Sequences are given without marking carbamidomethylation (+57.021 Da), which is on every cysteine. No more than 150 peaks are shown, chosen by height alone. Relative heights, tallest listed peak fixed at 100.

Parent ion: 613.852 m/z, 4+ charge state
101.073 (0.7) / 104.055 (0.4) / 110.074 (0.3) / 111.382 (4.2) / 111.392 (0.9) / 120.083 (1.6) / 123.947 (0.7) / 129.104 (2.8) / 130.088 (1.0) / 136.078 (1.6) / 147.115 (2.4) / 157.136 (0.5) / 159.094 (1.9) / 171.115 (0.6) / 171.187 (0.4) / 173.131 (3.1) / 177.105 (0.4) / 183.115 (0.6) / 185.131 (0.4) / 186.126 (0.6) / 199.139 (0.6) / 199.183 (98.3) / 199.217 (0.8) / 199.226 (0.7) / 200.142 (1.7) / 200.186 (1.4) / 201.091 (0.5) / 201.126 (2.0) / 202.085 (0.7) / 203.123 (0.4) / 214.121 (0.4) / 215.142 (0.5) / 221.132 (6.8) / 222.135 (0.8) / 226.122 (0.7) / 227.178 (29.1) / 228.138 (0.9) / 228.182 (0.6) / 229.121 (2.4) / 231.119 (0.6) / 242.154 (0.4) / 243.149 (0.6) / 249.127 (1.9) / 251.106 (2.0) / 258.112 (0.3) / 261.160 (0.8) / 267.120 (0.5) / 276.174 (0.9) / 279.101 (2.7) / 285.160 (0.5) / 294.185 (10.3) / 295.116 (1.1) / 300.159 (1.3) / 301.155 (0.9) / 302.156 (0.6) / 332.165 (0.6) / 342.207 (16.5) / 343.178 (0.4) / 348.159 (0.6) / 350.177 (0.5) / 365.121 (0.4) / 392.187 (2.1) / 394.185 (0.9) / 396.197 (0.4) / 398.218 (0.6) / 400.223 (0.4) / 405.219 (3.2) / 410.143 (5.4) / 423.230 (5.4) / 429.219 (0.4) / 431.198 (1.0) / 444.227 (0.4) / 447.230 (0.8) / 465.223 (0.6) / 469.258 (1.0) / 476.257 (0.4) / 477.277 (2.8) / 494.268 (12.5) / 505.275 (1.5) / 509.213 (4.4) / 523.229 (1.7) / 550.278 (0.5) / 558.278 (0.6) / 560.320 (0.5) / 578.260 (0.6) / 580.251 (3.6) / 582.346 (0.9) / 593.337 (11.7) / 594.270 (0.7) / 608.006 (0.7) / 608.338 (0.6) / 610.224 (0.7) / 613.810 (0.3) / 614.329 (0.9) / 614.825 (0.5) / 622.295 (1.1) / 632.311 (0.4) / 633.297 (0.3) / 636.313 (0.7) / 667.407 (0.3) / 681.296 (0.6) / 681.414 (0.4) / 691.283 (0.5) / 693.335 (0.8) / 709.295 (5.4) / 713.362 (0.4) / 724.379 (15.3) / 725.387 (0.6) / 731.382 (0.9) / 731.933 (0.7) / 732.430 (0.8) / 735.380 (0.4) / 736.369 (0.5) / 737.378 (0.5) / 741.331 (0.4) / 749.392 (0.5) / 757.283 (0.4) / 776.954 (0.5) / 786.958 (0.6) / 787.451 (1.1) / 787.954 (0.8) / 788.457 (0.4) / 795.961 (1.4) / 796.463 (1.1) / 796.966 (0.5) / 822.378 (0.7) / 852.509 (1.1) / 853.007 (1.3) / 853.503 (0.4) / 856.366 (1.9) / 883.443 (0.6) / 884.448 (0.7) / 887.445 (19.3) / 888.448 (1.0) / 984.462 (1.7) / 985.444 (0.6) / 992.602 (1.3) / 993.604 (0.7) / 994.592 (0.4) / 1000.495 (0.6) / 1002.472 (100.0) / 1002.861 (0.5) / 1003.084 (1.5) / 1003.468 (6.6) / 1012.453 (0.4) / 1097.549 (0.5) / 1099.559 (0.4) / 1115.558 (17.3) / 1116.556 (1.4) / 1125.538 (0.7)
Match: TFTVSNVIQEVNKPTLVIAHNK [probable, 90%]
Modifications: none | Chemical formula: C110H182N30O33 | Monoisotopic mass: 2451.3486 Da | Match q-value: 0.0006 | Protein match: UvrABC system protein B (uvrB, A0A2R8A0T5) | Protein positions: 47-68 | Taxon: Carnobacterium divergens | Observed mass: 2451.379 Da | Order taken from the database: T1-F2, V4-V7, V11-K13, P14-L16
Peak identities:
147.115	y1+ +K
261.160	y2+ +N
398.218	y3+ +H
469.258	y4+ +A
582.346	y5+ +I
681.414	y6+ +V
992.602	y9+ +PTL
667.407	y12++ +VNK
731.933	y13++ +E
795.961	y14++ +Q
852.509	y15++ +I
249.127	b2+ +TF
350.177	b3+ +T
749.392	b7+
129.104	y1-H2O+
130.088	y1-NH3+
243.149	y2-H2O+
786.958	y14-H2O++
787.451	y14-NH3++
231.119	b2-H2O+
332.165	b3-H2O+
632.311	b6-H2O+
633.297	b6-NH3+
731.382	b7-H2O+
221.132	a2+
101.073	imm(Q)
110.074	imm(H)
120.083	imm(F)
222.135	a2+ isotope
732.430	y13++ isotope
787.954	y14-NH3++ isotope
788.457	y14-NH3++ 2nd isotope
796.463	y14++ isotope
796.966	y14++ 2nd isotope
853.007	y15++ isotope
853.503	y15++ 2nd isotope
993.604	y9+ isotope
Looks chimeric with: IIDYMVAEFK, 2+, precursor 614.83. Ions: b2+ 227.178, y2+ 294.185, b3+ 342.207, y3+ 423.230, y4+ 494.268, b4+ 505.275, y5+ 593.337, b5+ 636.313, y6+ 724.379, b6+ 735.380, y7+ 887.445, y8+ 1002.472, y9+ 1115.558

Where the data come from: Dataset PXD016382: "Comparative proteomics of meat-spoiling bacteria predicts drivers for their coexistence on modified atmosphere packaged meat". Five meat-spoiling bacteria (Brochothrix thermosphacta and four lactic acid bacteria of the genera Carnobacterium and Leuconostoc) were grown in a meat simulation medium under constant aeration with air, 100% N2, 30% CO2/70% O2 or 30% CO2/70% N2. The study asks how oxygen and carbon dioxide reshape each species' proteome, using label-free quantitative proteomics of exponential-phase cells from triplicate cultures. Sample details: material: bacterial cells; medium: meat simulation medium; time: exponential growth phase. The protein sample was treated with trypsin for digestion. Mass spectrometer Q Exactive HF-X, fragmentation HCD.